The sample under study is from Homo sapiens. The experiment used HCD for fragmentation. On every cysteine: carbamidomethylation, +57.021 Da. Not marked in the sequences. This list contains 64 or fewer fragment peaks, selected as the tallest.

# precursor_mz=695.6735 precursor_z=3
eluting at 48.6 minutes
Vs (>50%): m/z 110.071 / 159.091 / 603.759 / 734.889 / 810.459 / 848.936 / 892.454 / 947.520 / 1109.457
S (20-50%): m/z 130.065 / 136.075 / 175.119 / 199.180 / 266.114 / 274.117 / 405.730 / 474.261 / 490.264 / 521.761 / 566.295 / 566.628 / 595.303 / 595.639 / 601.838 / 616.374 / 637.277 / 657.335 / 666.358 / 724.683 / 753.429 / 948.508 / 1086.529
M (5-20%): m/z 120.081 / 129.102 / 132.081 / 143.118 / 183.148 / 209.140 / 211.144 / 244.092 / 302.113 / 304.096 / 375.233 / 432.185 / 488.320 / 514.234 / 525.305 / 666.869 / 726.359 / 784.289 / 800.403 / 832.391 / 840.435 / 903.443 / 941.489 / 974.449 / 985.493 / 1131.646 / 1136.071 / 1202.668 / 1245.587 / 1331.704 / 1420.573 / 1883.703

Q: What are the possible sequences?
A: DWSPMHEAAIHGHQLSLR
Confidence: 99%

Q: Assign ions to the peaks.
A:
175.119 → y1
375.233 → y3
488.320 → y4
616.374 → y5
753.429 → y6
810.459 → y7
405.730 → y7^2+
947.520 → y8
474.261 → y8^2+
1131.646 → y10
1202.668 → y11
601.838 → y11^2+
1331.704 → y12
666.358 → y12^2+
734.889 → y13^2+
800.403 → y14^2+
848.936 → y15^2+
566.295 → y15^3+
892.454 → y16^2+
595.303 → y16^3+
985.493 → y17^2+
302.113 → b2
840.435 → y15-17^2+
274.117 → a2
637.277 → internal PMHEAA
110.071 → immonium H
159.091 → immonium W
566.628 → y15^3+ M+1
595.639 → y16^3+ M+1